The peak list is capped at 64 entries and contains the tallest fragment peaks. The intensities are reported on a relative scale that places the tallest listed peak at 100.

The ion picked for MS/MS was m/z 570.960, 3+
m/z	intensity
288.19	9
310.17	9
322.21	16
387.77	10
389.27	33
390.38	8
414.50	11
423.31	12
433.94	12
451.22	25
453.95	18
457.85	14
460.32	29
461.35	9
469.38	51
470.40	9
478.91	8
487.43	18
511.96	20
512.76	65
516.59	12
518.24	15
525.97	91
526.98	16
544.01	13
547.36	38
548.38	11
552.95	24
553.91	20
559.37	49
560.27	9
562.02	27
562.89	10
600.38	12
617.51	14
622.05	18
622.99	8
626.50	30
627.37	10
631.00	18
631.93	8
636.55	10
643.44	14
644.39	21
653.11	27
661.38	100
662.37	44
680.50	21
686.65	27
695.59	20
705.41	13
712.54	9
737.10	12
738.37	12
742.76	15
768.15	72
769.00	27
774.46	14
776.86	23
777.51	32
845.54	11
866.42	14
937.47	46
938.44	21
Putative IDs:
#1 SAYESSLQALNSATLR [high]
Molecular formula: C72H119N21O27
Share of listed intensity explained: 52%
Cleavages seen: 12 of 15
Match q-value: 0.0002
Order not shown by the fragments: S1-A2, L15-R16
Ion assignments: 661.38 y6, 525.97 b10++, 469.38 b9++, 937.47 b9, 662.37 y6 13C, 547.36 y5, 389.27 y3, 626.50 b12++, 460.32 y4, 451.22 b4, 776.86 y14++, 938.44 b9 13C, 644.39 y6-NH3, 695.59 y13++, 487.43 y9++, 631.00 y12++, 322.21 b3, 774.46 y7, 866.42 b8, 544.01 y10++, 433.94 b8++, 423.31 y8++, 738.37 b7, 845.54 y8, 548.38 y5 13C, 461.35 y4 13C, 712.54 b14++, 288.19 y2, 390.38 y3 13C

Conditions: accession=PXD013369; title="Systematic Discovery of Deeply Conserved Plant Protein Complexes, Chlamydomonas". Organism(s): Chlamydomonas reinhardtii. Proteolysis: trypsin. Fragment m/z values are accurate only to about 0.5.